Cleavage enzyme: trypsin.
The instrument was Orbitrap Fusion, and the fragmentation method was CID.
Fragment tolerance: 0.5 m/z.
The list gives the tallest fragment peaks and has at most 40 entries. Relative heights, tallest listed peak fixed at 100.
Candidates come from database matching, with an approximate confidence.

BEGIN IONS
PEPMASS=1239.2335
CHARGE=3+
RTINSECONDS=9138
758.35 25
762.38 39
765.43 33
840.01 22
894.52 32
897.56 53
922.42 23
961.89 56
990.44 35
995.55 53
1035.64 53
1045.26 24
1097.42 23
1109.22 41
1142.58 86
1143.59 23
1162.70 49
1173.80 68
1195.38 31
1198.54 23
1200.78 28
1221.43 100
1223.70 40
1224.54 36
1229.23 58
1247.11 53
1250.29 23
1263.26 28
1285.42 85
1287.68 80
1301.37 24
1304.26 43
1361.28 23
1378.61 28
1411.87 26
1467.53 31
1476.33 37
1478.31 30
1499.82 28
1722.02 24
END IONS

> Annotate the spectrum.
ion	m/z
y4	765.43
y5 +E	894.52
y6 +T	995.55
y7 +F	1142.58
y10 +EEV	1499.82
b5	762.38
b7 +VE	990.44
b10 +MQE	1378.61
b11(2+) +H	758.35
b12(2+) +Y	840.01
b13(2+) +D	897.56
b15(2+) +EF	1035.64
b16(2+) +F	1109.22
b17(2+) +E	1173.80
b19(2+) +EV	1287.68
b20(2+) +F	1361.28
b21(2+) +T	1411.87
b22(2+) +E	1476.33
b18-H2O(2+)	1229.23
b14(2+) or y13(2+)	961.89
y7 M+1	1143.59

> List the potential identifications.
#1 [+229.1629]-C[+57.0215]AVSDVEMQEHYDEFFEEVFTEMEEK[+229.1629] (prob. 90%)

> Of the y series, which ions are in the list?
y4, y5, y6, y7 and y10.

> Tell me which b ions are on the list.
b5, b7, b10, b11, b12, b13, b15, b16, b17, b19, b20, b21 and b22.

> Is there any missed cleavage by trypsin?
Missed sites: 0.